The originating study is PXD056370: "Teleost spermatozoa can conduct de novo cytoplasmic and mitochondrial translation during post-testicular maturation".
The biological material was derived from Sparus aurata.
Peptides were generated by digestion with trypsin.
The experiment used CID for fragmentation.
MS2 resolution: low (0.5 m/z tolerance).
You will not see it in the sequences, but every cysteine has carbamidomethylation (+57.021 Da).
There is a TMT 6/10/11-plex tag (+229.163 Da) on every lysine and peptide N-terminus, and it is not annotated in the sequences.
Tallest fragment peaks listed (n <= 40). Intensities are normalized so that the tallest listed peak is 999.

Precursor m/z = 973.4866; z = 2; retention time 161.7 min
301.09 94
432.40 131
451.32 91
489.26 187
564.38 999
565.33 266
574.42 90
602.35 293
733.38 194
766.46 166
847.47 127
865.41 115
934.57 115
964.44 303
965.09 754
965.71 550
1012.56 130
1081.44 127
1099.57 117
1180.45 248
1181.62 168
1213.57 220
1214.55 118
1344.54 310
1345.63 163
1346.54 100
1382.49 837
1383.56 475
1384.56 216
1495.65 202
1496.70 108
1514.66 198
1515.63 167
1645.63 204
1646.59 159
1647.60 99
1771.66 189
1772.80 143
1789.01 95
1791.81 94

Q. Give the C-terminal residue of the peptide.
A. Arginine, symbol R.

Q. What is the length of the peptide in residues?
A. The peptide has 15 residues.

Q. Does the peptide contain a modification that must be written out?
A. No, none.

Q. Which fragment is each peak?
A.
451.32,y3+ +FER
564.38,y4+ +I
766.46,y6+ +SD
865.41,y7+ +V
1012.56,y8+ +F
1099.57,y9+ +S
1213.57,y10+ +N
1344.54,y11+ +M
1514.66,y13+ +GI
1645.63,y14+ +M
301.09,b1+ +A
432.40,b2+ +M
489.26,b3+ +G
602.35,b4+ +I
733.38,b5+ +M
847.47,b6+ +N
934.57,b7+ +S
1081.44,b8+ +F
1180.45,b9+ +V
1382.49,b11+ +SD
1495.65,b12+ +I
1771.66,b14+ +FE
574.42,a4+
964.44,prec-H2O++
565.33,y4+ M+1
1181.62,b9+ M+1
1214.55,y10+ M+1
1345.63,y11+ M+1
1383.56,b11+ M+1
1496.70,b12+ M+1
1515.63,y13+ M+1
1646.59,y14+ M+1
1772.80,b14+ M+1

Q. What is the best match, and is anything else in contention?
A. AMGIMNSFVSDIFER
ID confidence: 99%

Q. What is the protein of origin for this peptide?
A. H2B clustered histone 8 (H2BC1, A0A671VBU1), residues 55 to 69 (shared; other genes: 13).

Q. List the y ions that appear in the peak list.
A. y3, y4, y6, y7, y8, y9, y10, y11, y13 and y14.

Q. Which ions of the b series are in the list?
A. b1, b2, b3, b4, b5, b6, b7, b8, b9, b11, b12 and b14.